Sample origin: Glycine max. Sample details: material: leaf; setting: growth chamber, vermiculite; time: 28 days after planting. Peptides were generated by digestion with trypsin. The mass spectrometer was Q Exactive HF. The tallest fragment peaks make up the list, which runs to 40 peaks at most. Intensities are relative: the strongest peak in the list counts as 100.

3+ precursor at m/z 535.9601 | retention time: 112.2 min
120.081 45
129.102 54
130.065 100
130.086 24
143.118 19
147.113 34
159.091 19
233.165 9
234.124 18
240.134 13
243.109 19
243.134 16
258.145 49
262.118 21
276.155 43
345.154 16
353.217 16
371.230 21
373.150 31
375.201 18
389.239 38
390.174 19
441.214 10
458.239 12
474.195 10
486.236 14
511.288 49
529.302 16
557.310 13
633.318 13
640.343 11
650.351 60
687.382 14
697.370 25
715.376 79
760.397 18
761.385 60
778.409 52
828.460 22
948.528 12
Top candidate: KLEWTGLQNFLEK
Posterior probability: 99%
Alternative assignments: none
Mods: none
Elemental formula: C75H116N18O21
Intensity explained: 76%
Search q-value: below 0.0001
Explained peaks:
m/z 120.081: imm. F
m/z 129.102: y1-H2O
m/z 130.086: y1-NH3
m/z 147.113: y1
m/z 159.091: imm. W
m/z 234.124: internal-NF-CO
m/z 243.109: internal-QN
m/z 243.134: internal-LE
m/z 258.145: y2-H2O
m/z 262.118: internal-NF
m/z 276.155: y2
m/z 345.154: internal-WTG
m/z 353.217: b3-H2O
m/z 371.230: b3
m/z 375.201: internal-NFL
m/z 389.239: y3
m/z 390.174: internal-QNF
m/z 458.239: internal-WTGL
m/z 474.195: internal-EWTG
m/z 557.310: b4
m/z 633.318: y5-NH3
m/z 640.343: b5-H2O
m/z 650.351: y5
m/z 687.382: a6
m/z 697.370: b6-H2O
m/z 715.376: b6
m/z 760.397: y6-H2O
m/z 761.385: y6-NH3
m/z 778.409: y6
m/z 828.460: b7